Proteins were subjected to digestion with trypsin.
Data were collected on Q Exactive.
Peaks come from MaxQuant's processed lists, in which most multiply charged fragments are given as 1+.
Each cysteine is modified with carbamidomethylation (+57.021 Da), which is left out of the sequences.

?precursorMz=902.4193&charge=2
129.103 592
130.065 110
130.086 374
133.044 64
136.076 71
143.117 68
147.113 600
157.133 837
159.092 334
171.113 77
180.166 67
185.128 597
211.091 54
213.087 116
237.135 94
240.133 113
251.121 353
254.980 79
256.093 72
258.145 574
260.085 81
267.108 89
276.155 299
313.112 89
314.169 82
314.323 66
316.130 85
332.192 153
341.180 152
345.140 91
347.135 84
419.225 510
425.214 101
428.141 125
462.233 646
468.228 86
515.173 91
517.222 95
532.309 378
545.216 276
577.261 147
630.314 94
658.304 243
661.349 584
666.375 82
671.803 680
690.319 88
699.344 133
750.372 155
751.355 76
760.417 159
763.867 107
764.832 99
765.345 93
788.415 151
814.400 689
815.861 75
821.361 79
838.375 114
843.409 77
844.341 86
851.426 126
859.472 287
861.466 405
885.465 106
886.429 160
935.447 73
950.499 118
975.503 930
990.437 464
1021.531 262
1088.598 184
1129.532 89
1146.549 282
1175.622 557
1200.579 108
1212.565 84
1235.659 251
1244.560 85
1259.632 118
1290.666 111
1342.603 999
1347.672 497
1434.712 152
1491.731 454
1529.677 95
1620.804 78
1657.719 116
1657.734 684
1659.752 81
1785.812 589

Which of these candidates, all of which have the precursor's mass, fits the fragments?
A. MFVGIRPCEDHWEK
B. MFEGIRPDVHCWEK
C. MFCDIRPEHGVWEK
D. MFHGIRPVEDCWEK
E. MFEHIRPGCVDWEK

E, peptide MFEHIRPGCVDWEK. How many b and y ions match? 7 for A, 7 for B, 7 for C, 7 for D and 14 for E.

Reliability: high
Explained peaks: y1-H2O (129.10); y1-NH3 (130.09); imm(C(cam)) (133.04); y1 (147.11); imm(W) (159.09); a2 (251.12); y2-H2O (258.15); y2 (276.16); y3 (462.23); a4 (517.22); b4 (545.22); y4 (577.26); y10++ (630.31); b5 (658.30); b11++ (671.80); y11-NH3++ (690.32); b6 (814.40); y8 (990.44); y9 (1146.55); y10 (1259.63); b11 (1342.60); b13 (1657.72)